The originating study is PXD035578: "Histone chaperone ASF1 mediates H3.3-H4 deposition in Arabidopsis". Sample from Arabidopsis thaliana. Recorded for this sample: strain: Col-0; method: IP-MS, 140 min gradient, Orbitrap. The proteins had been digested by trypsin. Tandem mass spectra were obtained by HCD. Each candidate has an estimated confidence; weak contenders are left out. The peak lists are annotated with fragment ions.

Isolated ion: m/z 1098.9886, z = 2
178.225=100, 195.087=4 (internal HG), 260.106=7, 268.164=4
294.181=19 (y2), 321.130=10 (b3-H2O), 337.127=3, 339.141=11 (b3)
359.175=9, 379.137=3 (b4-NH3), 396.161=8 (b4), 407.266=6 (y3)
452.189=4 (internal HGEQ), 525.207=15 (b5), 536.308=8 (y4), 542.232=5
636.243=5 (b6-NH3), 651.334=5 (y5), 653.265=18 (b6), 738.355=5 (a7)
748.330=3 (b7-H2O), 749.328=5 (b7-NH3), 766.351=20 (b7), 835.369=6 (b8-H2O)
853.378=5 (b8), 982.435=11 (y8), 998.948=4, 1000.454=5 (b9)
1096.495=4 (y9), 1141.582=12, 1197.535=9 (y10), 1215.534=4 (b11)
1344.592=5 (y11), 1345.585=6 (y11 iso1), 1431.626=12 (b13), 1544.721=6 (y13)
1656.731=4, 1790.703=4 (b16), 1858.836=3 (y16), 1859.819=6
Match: SNHGEQLSFTNTDDDEIFK (firm, 99%)
Precursor error: +0.9 ppm
Intensity explained: 60%
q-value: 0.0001
Neutral mass: 2195.963 Da
Stretches of unproven order: S1-H3, T12-D13, F18-K19